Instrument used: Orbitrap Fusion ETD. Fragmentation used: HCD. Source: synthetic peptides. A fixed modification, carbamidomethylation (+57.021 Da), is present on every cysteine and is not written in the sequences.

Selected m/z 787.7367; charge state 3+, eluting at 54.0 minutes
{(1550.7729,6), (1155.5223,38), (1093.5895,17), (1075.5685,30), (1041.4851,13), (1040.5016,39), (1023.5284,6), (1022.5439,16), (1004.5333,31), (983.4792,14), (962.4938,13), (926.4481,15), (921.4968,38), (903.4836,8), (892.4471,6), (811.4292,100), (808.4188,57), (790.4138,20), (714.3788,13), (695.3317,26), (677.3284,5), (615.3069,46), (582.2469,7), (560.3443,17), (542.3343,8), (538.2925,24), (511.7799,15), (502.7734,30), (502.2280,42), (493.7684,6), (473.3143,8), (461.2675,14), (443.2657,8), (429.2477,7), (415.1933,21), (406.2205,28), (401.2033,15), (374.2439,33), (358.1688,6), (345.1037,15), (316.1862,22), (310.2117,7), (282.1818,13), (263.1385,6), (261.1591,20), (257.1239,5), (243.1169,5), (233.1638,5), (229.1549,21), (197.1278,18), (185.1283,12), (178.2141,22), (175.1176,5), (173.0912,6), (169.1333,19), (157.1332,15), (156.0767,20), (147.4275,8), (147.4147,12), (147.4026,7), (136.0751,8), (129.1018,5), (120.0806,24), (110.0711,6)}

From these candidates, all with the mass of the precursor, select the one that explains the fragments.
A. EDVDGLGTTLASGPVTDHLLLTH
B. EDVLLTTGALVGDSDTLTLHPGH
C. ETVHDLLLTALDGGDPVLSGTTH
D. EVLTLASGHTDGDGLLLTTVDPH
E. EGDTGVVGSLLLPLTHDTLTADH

C fits best. Totals of matched b and y ions: 2 for A, 1 for B, 21 for C, 5 for D and 2 for E.

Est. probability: 99%
Annotation:
- immonium H, 110.0711
- y1, 156.0767
- AL-CO internal, 157.1332
- PV-CO internal, 169.1333
- TA internal, 173.0912
- AL internal, 185.1283
- PV internal, 197.1278
- y2, 257.1239
- PVL internal, 310.2117
- DGGD internal, 345.1037
- y3, 358.1688
- TALD internal, 401.2033
- y8++, 406.2205
- y4, 415.1933
- y5, 502.2280
- b9-H2O++, 502.7734
- b9++, 511.7799
- b10-H2O++, 538.2925
- b5, 582.2469
- y6, 615.3069
- b6-H2O, 677.3284
- b6, 695.3317
- y7, 714.3788
- b7-H2O, 790.4138
- b7, 808.4188
- y8, 811.4292
- b8-H2O, 903.4836
- b8, 921.4968
- y9, 926.4481
- y10, 983.4792
- b9-H2O, 1004.5333
- b9, 1022.5439
- y11, 1040.5016
- b10-H2O, 1075.5685
- b10, 1093.5895
- y12, 1155.5223
- b15, 1550.7729